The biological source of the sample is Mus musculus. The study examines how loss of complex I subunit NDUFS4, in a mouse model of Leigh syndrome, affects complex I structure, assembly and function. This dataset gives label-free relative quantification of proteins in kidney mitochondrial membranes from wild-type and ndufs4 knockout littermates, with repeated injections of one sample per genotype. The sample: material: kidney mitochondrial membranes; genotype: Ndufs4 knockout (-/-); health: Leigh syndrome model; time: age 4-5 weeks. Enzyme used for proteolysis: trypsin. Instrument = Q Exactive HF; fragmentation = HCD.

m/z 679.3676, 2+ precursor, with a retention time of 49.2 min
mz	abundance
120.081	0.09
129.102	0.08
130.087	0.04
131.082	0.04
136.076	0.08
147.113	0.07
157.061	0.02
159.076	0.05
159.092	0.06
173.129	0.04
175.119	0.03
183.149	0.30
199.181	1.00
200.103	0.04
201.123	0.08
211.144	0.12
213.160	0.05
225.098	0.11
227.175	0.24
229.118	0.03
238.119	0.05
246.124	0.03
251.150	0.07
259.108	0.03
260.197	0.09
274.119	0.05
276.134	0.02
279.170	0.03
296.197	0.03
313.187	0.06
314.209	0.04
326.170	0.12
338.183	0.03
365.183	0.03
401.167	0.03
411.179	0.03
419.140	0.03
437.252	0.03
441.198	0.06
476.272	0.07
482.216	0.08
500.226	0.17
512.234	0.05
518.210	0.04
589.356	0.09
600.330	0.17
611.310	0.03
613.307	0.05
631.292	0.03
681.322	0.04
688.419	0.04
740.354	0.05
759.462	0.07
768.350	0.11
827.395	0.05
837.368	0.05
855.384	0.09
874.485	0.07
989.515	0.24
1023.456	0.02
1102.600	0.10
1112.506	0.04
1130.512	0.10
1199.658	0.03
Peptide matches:
* ASPLDDAVLSELK, probability 0.99
Modified residues: none; Molecular formula: C59H100N14O22; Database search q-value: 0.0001; Species: Mus musculus; Order not shown by the fragments: A1-S2, S10-E11
Peak labels:
m/z 129.102: y1-H2O
m/z 130.087: y1-NH3
m/z 131.082: a2
m/z 147.113: y1
m/z 159.076: b2
m/z 238.119: b3-H2O
m/z 260.197: y2
m/z 326.170: int(PLD)
m/z 401.167: int(DDAV)
m/z 441.198: int(PLDD)
m/z 476.272: y4
m/z 512.234: int(PLDDA)
m/z 589.356: y5
m/z 600.330: y11^2+
m/z 688.419: y6
m/z 759.462: y7
m/z 874.485: y8
m/z 989.515: y9
m/z 1102.600: y10
m/z 1199.658: y11